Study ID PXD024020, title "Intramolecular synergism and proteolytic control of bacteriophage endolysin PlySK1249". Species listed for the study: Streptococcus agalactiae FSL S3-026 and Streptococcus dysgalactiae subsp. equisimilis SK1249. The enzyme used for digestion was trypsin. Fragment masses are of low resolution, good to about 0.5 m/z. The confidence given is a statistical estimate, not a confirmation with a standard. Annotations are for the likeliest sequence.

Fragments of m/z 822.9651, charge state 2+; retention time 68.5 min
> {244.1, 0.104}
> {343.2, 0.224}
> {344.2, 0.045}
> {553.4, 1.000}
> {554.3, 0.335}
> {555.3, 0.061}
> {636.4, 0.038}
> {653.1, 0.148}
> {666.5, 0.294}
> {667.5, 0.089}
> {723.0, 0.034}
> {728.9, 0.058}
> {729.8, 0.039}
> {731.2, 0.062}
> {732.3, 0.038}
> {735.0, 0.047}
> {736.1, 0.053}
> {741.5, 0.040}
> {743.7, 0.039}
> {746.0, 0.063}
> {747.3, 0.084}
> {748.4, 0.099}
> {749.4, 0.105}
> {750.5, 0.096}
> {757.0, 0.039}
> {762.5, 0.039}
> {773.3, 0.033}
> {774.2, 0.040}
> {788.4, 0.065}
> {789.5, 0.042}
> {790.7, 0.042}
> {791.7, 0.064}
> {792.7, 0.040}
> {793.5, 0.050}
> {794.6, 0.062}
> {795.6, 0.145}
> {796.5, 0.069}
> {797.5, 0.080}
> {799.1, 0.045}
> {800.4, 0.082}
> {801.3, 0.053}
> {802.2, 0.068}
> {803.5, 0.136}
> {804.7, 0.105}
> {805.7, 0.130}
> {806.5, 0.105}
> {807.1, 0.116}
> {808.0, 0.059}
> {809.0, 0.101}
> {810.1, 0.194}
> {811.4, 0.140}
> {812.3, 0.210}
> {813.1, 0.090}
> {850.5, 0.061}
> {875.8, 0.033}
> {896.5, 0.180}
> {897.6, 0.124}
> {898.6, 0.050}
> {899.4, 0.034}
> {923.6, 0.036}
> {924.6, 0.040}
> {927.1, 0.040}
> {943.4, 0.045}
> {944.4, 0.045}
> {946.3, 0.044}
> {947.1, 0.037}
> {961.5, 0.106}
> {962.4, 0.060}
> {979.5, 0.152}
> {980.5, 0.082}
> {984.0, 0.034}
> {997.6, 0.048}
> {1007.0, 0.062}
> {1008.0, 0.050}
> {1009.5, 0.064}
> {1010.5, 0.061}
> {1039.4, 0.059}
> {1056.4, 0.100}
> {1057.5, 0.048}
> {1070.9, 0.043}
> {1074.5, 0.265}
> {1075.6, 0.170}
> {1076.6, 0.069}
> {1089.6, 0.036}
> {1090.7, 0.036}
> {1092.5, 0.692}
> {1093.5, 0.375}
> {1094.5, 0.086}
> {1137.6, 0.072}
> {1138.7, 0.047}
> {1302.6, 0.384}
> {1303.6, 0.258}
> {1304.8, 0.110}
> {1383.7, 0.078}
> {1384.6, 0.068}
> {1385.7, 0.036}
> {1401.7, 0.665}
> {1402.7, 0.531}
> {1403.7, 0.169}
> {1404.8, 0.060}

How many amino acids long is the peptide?
15 residues in total.

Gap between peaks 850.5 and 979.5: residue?
For a gap of 129.0, the match is glutamate (E), with residue mass 129.0.

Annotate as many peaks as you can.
[(244.1, "y2 +PK"), (343.2, "y3 +V"), (553.4, "y5 +PI"), (666.5, "y6 +I"), (795.6, "y7 +E"), (896.5, "y8 +T"), (1009.5, "y9 +L"), (1137.6, "y10 +Q"), (728.9, "y13^2 +FTA"), (636.4, "b6"), (749.4, "b7 +L"), (850.5, "b8 +T"), (979.5, "b9 +E"), (1092.5, "b10 +I"), (1302.6, "b12 +PI"), (1401.7, "b13 +V"), (961.5, "b9-H2O"), (1074.5, "b10-H2O"), (1383.7, "b13-H2O"), (554.3, "y5 M+1"), (667.5, "y6 M+1"), (796.5, "y7 M+1"), (897.6, "y8 M+1"), (980.5, "b9 M+1"), (1075.6, "b10-H2O M+1"), (1093.5, "b10 M+1"), (1138.7, "y10 M+1"), (1303.6, "b12 M+1"), (1402.7, "b13 M+1")]

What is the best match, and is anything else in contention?
STFTAQLTEIPIVPK
Conf.: 99%
Could also be: none

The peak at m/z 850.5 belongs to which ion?
It is b8 at m/z 850.5: the first 8 residues (STFTAQLT), charge 1+.